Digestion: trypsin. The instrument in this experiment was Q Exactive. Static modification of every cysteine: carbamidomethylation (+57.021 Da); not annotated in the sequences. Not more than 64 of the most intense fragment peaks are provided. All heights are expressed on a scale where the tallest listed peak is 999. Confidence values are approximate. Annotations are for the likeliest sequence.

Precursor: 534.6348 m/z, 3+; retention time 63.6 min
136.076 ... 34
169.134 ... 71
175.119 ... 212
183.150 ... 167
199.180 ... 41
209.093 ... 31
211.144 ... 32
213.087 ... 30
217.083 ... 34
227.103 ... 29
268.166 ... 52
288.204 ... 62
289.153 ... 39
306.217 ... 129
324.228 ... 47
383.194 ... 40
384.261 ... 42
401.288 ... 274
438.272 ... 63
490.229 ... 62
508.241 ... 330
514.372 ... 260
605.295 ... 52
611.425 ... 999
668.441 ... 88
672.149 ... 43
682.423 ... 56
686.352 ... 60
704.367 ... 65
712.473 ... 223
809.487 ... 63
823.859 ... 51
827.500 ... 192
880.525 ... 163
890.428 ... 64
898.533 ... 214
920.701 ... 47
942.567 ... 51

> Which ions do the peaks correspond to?
175.119 y1
288.204 y2
401.288 y3
514.372 y4
611.425 y5
306.217 y5 2+
712.473 y6
827.500 y7
898.533 y8
508.241 b4
605.295 b5
704.367 b6
890.428 b8
384.261 y3-NH3
809.487 y7-H2O
880.525 y8-H2O
227.103 b2-NH3
490.229 b4-H2O
686.352 b6-H2O
183.150 internal PI-CO
211.144 internal PI
217.083 internal DT
268.166 internal PVA
324.228 internal PIL
383.194 internal PVAD
136.076 Y immonium

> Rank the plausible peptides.
DKYTPVADTPILIR
Posterior probability: 0.99